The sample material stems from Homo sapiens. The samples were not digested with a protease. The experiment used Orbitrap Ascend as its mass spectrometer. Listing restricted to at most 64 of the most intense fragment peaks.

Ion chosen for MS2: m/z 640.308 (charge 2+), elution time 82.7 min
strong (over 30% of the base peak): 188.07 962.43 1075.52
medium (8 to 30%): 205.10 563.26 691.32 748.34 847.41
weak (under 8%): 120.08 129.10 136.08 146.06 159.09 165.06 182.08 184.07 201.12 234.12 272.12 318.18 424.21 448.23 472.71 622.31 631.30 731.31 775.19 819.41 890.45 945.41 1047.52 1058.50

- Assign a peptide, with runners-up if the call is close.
  RQYDQGVDLW (very high, 99%)

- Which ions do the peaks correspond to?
  205.10 [y1 +W], 318.18 [y2 +L], 448.23 [b3 +RQY], 563.26 [b4 +D], 691.32 [b5 +Q], 748.34 [b6 +G], 847.41 [b7 +V], 424.21 [b7++], 962.43 [b8 +D], 1075.52 [b9 +L], 731.31 [b6-NH3], 945.41 [b8-NH3], 472.71 [b8-H2O++], 1058.50 [b9-NH3], 819.41 [a7], 1047.52 [a9], 631.30 [prec-H2O++], 272.12 [int GVD], 136.08 [immonium Y], 159.09 [immonium W]

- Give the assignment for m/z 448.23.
  The peak at m/z 448.23 is b3: the first 3 residues (RQY), charge 1+.

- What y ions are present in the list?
  y1 and y2.

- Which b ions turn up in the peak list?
  b3, b4, b5, b6, b7, b8 and b9.